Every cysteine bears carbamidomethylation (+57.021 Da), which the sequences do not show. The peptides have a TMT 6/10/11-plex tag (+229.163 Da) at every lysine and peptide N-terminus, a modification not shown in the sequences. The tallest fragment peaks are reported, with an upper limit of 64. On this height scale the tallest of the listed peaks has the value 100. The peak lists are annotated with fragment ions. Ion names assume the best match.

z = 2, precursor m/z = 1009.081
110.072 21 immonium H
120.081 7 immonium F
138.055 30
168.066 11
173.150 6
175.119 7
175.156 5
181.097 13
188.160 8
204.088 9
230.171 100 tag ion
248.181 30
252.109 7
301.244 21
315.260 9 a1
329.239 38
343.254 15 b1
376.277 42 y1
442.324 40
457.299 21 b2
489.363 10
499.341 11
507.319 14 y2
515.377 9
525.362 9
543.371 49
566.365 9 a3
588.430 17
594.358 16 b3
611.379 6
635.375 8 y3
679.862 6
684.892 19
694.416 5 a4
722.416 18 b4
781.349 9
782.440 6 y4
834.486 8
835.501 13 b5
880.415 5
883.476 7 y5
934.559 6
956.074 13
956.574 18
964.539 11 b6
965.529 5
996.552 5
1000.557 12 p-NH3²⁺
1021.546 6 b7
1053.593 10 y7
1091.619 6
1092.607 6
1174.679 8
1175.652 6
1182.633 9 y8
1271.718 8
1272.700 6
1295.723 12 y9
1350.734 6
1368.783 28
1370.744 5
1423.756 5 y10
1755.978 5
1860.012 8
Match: LNHQLEGLTFQMK
Match confidence: 90%
Chemical formula: C85[13C]8H151N21[15N]2O24S; Bond coverage: 12 of 12; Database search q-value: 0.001; Source protein: Apolipoprotein A-IV (APOA4, P06727); Position in protein: 234-246; Residues the ladder does not order: none

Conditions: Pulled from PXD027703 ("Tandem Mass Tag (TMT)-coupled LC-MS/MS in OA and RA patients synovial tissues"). Origin (species): Homo sapiens. Sample conditions: run type: fraction series; material: synovial tissue; mixed groups: rheumatoid arthritis pools and osteoarthritis pools; extract: high pH reversed-phase peptide fraction. Enzyme used for proteolysis: trypsin. These are HCD spectra acquired on Q Exactive.